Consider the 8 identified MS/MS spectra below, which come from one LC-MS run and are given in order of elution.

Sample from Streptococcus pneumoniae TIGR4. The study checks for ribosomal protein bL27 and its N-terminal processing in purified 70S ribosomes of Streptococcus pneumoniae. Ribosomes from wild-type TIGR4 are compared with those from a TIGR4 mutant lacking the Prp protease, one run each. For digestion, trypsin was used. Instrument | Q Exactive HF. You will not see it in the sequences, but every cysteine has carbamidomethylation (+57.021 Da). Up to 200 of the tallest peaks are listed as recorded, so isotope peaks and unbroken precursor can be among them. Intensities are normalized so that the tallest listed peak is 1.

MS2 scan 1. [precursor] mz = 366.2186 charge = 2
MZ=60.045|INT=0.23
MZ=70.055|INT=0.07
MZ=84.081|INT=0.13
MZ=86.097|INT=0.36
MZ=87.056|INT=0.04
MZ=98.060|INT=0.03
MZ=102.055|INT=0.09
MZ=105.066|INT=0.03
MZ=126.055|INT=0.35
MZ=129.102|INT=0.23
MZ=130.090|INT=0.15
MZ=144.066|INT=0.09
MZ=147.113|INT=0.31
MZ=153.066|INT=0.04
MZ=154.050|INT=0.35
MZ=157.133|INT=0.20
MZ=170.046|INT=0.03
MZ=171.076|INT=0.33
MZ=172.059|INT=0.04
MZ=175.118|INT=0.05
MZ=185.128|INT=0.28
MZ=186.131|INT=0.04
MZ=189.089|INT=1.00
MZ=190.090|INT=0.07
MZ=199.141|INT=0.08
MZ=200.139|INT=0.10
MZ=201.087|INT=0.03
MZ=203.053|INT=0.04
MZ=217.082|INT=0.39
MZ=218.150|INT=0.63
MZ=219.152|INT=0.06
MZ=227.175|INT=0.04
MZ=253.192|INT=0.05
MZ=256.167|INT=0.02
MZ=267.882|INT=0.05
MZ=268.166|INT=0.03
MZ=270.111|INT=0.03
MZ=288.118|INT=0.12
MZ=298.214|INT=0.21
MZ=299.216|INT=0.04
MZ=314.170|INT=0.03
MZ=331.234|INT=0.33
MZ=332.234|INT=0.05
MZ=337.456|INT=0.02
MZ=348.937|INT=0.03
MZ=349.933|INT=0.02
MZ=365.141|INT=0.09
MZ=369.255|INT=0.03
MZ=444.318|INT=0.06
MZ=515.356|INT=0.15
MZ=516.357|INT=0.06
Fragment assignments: 60.045 [a1]; 84.081 [Imm-K-NH3]; 86.097 [Imm-L/I]; 102.055 [Imm-E]; 129.102 [y1-H2O]; 147.113 [y1]; 157.133 [int AI-CO]; 185.128 [int AI]; 186.131 [int AI isotope]; 189.089 [a2]; 190.090 [a2 isotope]; 200.139 [y2-H2O]; 201.087 [int EA]; 217.082 [b2]; 218.150 [y2]; 219.152 [y2 isotope]; 227.175 [int II]; 270.111 [b3-H2O]; 288.118 [b3]; 298.214 [int AII]; 299.216 [int AII isotope]; 314.170 [int EAI]; 331.234 [y3]; 332.234 [y3 isotope]; 444.318 [y4]; 515.356 [y5]; 516.357 [y5 isotope]
Leading candidate: SEAIIAK
Posterior probability: 0.95

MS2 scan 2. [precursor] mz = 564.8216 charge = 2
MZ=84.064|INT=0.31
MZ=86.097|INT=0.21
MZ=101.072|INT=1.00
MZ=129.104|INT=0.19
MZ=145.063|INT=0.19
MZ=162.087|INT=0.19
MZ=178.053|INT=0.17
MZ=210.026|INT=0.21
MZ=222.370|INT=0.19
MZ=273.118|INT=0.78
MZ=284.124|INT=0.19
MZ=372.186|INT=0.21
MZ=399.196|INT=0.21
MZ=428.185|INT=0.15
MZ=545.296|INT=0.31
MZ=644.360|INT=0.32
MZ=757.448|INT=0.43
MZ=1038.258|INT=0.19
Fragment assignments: 86.097 [Imm-L/I]; 145.063 [b2]; 273.118 [b3]; 372.186 [b4]; 399.196 [int VNGQ]; 545.296 [y5]; 644.360 [y6]; 757.448 [y7]
Leading candidate: SGQVLVNGQVK
Posterior probability: 0.99

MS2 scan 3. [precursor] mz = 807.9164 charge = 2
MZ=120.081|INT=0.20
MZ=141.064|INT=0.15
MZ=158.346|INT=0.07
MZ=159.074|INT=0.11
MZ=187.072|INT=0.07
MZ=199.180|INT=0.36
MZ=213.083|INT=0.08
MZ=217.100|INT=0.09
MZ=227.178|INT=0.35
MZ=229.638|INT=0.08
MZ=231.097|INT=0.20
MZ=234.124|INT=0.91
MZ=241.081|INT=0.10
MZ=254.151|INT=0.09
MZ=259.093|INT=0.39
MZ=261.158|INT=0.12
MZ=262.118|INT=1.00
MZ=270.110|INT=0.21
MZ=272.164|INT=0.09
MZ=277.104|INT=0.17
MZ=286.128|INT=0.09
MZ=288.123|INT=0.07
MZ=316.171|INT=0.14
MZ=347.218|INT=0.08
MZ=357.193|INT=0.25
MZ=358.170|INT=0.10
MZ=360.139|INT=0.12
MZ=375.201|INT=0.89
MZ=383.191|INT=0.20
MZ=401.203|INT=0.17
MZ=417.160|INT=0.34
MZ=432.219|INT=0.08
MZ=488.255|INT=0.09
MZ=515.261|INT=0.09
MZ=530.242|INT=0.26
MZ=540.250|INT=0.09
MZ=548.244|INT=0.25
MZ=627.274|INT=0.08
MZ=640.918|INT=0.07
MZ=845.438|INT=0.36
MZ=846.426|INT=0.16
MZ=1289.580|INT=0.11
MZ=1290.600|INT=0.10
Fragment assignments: 199.180 [a2]; 227.178 [b2]; 261.158 [y2]; 845.438 [y8]; 1289.580 [y12]
Leading candidate: ILVGEEEPTSGEINK
Posterior probability: 0.90

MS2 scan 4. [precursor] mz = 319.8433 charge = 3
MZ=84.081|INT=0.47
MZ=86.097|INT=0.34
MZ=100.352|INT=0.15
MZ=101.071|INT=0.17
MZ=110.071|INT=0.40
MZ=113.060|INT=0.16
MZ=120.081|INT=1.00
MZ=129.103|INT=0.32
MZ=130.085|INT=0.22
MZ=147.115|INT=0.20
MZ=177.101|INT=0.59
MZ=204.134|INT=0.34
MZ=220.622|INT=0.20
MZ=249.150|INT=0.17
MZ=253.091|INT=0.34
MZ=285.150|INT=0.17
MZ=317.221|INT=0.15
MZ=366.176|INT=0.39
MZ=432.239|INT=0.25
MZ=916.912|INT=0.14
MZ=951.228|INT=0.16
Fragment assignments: 84.081 [Imm-K-NH3]; 86.097 [Imm-L/I]; 101.071 [a2]; 110.071 [Imm-H]; 120.081 [Imm-F]; 129.103 [y1-H2O]; 130.085 [y1-NH3]; 147.115 [y1]; 204.134 [y2]; 253.091 [int HD]; 317.221 [y3]; 366.176 [int LHD]; 432.239 [y4]
Leading candidate: AGFLHDIGK
Posterior probability: 0.99

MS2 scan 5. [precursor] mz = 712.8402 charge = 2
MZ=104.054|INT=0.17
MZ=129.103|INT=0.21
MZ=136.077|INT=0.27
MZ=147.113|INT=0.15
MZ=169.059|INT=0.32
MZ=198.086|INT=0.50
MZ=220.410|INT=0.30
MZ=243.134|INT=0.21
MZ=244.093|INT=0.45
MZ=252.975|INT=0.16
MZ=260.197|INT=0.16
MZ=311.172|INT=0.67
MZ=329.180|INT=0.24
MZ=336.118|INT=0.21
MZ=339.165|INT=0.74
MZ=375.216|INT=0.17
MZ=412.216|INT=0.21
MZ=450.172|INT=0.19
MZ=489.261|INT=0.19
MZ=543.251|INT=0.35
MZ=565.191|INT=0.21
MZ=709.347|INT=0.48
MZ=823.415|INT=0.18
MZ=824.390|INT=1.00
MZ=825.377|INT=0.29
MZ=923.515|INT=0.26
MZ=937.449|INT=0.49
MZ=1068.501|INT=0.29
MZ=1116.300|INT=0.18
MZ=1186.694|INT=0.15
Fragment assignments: 104.054 [Imm-M]; 129.103 [y1-H2O]; 136.077 [Imm-Y]; 147.113 [y1]; 169.059 [b2-H2O]; 244.093 [b3]; 260.197 [y2]; 336.118 [int DGY]; 339.165 [b4-H2O]; 489.261 [y4]; 709.347 [y6]; 824.390 [y7]; 937.449 [y8]; 1068.501 [y9]
Leading candidate: EGGLMIDGYNDIK
Posterior probability: 0.99

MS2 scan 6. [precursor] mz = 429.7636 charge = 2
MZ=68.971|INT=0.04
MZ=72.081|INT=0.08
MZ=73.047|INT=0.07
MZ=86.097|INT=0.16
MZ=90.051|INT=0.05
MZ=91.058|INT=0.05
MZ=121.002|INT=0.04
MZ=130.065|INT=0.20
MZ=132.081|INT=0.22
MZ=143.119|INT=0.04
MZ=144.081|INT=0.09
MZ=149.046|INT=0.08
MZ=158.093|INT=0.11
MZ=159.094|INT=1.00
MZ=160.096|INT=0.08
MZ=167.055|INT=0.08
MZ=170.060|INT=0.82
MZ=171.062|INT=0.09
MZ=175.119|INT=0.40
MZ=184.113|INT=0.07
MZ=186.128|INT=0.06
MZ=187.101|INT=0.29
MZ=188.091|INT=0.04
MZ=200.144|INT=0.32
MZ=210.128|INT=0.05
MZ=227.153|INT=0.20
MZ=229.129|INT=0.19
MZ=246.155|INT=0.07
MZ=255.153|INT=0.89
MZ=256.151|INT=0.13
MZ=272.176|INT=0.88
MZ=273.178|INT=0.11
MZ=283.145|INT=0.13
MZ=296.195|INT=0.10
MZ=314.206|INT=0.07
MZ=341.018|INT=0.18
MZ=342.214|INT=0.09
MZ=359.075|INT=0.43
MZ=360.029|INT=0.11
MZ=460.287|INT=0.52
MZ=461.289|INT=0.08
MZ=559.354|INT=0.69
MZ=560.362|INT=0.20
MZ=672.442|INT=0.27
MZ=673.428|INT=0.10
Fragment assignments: 72.081 [Imm-V]; 86.097 [Imm-L/I]; 158.093 [y1-NH3]; 159.094 [Imm-W]; 160.096 [Imm-W isotope]; 175.119 [y1]; 229.129 [y2-NH3]; 246.155 [y2]; 272.176 [a2]; 273.178 [a2 isotope]; 296.195 [int LVT-H2O]; 314.206 [int LVT]; 342.214 [y3-NH3]; 460.287 [y4]; 461.289 [y4 isotope]; 559.354 [y5]; 560.362 [y5 isotope]; 672.442 [y6]
Leading candidate: WLVTIAR
Posterior probability: 0.99

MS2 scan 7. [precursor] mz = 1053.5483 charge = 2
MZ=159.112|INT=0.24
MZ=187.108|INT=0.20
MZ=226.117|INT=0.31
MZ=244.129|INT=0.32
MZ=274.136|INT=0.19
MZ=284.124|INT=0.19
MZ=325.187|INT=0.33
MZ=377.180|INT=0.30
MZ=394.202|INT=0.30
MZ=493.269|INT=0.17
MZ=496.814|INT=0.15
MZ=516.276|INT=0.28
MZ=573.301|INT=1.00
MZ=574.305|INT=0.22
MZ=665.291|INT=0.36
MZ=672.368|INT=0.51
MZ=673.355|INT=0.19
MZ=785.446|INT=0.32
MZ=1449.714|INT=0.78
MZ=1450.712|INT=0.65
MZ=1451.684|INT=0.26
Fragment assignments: 187.108 [y2-NH3]; 226.117 [b3-H2O]; 244.129 [b3]; 284.124 [int PGE]; 325.187 [b4-H2O]; 516.276 [y6]; 573.301 [y7]; 574.305 [y7 isotope]; 665.291 [int PGEFAY]; 672.368 [y8]; 785.446 [y9]; 1449.714 [y15]; 1450.712 [y15 isotope]
Leading candidate: GVSVSVQPGEFAYIVGPSGAGK
Posterior probability: 0.90

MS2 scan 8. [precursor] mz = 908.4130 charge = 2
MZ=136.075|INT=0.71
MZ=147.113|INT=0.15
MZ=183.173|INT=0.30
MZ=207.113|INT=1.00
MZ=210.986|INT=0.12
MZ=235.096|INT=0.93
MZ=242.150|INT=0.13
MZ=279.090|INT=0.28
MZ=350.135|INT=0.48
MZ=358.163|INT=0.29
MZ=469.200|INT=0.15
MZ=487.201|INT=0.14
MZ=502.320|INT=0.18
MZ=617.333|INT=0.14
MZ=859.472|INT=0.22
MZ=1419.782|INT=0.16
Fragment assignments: 136.075 [Imm-Y]; 147.113 [y1]; 207.113 [a2]; 350.135 [b3]; 358.163 [int IED]; 487.201 [int DEEI]; 502.320 [y4]; 859.472 [y7]
Leading candidate: AYDFSDEEIEDLLEK
Posterior probability: 0.90